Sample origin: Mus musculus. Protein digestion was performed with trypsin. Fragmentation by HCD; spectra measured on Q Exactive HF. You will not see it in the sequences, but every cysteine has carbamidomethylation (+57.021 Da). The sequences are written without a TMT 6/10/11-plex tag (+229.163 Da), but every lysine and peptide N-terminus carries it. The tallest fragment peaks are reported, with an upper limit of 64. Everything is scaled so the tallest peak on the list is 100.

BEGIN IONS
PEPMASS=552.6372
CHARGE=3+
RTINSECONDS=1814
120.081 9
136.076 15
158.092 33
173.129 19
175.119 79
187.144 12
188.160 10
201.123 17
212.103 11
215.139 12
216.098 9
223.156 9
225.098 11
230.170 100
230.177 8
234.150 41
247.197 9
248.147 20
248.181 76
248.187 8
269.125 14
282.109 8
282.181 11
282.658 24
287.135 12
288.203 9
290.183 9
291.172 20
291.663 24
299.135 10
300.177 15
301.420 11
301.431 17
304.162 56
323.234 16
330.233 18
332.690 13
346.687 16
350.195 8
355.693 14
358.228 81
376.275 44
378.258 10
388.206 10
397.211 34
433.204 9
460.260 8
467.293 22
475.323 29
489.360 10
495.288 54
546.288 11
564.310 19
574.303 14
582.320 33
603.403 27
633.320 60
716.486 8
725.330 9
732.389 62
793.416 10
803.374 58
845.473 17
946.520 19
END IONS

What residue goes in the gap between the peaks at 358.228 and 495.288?
Gap 137.060: histidine (H), residue mass 137.059.

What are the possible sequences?
QHSQTIVSLEER 99%

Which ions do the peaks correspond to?
230.170 (cleaved tag) | 358.228 (b1) | 175.119 (y1) | 732.389 (y6) | 633.320 (y5) | 304.162 (y2) | 495.288 (b2) | 397.211 (b5-H2O 2+) | 582.320 (b3) | 158.092 (y1-NH3) | 291.663 (b3 2+) | 282.658 (b3-H2O 2+) | 467.293 (a2) | 248.147 (b2 2+) | 564.310 (b3-H2O) | 946.520 (y8) | 173.129 (internal SL-CO) | 330.233 (a1) | 201.123 (internal SL) | 845.473 (y7) | 346.687 (b4-H2O 2+) | 355.693 (b4 2+) | 187.144 (internal TI-CO) | 287.135 (y2-NH3) | 215.139 (internal TI) | 546.288 (y4) | 225.098 (internal HS) | 793.416 (b5-H2O) | 433.204 (y3) | 216.098 (internal SQ)

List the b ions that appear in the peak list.
b1, b2, b3 and b4.

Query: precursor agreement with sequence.
Taking 552.6353 as the calculated m/z, the error equals +3.4 ppm.